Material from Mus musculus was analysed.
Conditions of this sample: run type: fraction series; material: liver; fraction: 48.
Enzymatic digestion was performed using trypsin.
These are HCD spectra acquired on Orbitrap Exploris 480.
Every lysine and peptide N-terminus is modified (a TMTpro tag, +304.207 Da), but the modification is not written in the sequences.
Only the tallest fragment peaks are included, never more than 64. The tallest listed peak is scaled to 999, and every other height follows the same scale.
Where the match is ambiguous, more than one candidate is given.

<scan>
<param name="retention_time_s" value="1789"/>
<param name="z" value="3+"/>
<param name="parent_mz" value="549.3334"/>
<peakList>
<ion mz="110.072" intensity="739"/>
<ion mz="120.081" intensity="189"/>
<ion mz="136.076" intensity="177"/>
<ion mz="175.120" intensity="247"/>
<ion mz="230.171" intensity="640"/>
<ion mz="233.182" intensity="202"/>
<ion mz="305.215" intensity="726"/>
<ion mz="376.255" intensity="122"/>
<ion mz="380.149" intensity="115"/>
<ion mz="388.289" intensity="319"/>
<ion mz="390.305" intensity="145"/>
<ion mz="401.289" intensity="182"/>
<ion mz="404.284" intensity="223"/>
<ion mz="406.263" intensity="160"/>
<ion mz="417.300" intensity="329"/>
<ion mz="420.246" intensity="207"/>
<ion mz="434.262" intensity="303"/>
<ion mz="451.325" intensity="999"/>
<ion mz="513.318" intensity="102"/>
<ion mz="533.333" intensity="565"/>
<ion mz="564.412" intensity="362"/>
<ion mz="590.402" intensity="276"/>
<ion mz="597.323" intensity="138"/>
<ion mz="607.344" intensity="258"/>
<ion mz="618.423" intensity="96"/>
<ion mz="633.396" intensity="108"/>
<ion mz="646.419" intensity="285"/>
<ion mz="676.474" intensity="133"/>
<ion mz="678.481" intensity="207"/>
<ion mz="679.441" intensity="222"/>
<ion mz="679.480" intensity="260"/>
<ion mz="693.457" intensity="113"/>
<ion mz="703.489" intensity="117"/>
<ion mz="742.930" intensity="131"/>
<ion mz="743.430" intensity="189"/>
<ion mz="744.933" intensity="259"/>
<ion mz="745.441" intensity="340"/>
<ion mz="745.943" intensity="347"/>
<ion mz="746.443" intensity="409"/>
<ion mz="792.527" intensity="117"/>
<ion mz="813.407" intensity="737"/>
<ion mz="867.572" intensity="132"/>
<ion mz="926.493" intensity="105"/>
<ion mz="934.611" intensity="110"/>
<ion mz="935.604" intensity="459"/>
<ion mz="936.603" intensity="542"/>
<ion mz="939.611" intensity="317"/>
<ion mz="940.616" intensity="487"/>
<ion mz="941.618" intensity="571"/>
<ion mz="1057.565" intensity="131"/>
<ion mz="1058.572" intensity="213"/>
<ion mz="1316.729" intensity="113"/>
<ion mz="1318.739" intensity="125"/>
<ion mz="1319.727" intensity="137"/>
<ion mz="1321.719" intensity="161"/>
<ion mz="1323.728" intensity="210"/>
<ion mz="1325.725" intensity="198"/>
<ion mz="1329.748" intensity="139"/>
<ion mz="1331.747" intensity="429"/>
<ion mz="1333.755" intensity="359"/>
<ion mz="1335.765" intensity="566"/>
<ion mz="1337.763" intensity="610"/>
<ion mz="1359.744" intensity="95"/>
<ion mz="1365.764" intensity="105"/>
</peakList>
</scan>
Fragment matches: 451.325 = y1, 417.300 = y4(2+), 434.262 = b1, 597.323 = b2, 813.407 = b4, 926.493 = b5, 590.402 = y2-NH3, 703.489 = y3-NH3, 406.263 = a1, 136.076 = immonium Y, 305.215 = cleaved tag
Peptide call: EYTDIIRK
Chance of being right: 95%
Other possibilities: none in contention
Chemical formula: C62[13C]14H126N14[15N]4O21
Precursor error: +5.3 ppm
Share of listed intensity explained: 22%
Bond coverage: 5 of 7
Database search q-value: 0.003